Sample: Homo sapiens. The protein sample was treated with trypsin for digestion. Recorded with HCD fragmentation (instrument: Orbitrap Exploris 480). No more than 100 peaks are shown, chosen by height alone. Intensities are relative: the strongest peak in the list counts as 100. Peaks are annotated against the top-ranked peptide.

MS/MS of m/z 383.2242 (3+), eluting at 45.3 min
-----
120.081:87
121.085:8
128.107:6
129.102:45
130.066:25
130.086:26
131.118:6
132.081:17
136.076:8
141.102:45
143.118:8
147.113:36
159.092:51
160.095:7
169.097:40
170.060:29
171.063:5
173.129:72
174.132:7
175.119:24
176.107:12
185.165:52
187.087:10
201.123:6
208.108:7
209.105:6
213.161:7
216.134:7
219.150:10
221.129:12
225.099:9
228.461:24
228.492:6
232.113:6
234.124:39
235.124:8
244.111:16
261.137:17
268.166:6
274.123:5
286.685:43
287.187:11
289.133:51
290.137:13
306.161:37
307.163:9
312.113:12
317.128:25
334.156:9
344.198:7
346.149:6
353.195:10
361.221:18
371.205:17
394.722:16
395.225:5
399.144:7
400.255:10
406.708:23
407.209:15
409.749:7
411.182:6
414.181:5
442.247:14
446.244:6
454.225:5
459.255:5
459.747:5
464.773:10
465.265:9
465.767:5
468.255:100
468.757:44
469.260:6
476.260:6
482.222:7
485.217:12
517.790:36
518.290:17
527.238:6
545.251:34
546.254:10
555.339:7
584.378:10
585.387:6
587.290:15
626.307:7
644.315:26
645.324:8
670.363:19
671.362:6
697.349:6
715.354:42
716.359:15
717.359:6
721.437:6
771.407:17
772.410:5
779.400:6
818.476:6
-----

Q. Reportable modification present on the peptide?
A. No modification to report.

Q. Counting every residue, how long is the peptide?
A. 9 residues in total.

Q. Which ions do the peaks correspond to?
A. imm. F 120.081, imm. F M+1 121.085, y1 175.119, a2 185.165, b2 213.161, y4++ 286.685, y4++ M+1 287.187, y5++ 344.198, y6++ 394.722, y6++ M+1 395.225, y3-NH3 442.247, y7-H2O++ 459.255, y7-NH3++ 459.747, y7++ 468.255, y7++ M+1 468.757, y7++ M+2 469.260, y8++ 517.790, y8++ M+1 518.290, y4-NH3 555.339, y5-NH3 670.363, y5-NH3 M+1 671.362, y6-NH3 771.407, y6-NH3 M+1 772.410

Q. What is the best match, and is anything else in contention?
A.
- LVFTDLQRR - 99%